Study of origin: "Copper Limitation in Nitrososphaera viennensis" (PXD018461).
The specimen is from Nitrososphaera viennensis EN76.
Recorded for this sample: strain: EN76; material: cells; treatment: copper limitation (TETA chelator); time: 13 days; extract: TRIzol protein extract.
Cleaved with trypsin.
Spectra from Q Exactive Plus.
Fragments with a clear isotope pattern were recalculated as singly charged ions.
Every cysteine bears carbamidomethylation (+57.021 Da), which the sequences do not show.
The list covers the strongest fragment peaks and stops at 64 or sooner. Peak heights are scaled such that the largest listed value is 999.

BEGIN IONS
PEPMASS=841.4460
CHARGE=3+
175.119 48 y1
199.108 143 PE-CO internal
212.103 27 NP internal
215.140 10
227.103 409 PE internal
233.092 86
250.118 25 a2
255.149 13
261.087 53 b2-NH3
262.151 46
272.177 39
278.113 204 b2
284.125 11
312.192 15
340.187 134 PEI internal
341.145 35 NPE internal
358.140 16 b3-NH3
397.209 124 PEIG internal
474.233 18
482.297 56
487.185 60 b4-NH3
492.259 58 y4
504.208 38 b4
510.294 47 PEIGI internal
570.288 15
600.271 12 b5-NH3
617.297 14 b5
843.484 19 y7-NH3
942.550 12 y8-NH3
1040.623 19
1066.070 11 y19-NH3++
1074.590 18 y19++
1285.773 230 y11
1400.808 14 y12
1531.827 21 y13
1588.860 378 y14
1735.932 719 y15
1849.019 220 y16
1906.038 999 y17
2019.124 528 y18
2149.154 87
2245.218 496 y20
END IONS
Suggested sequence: YNPEIGIFGMDVNIVLVRPGYR
Probability: 99%
Calculated monoisotopic mass: 2521.3152 Da
Precursor error: +0.4 ppm
Cleavages seen: 12 of 21
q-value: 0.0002
Taxon: Nitrososphaera viennensis
Residues the ladder does not order: Y1-N2, V12-R18, P19-Y21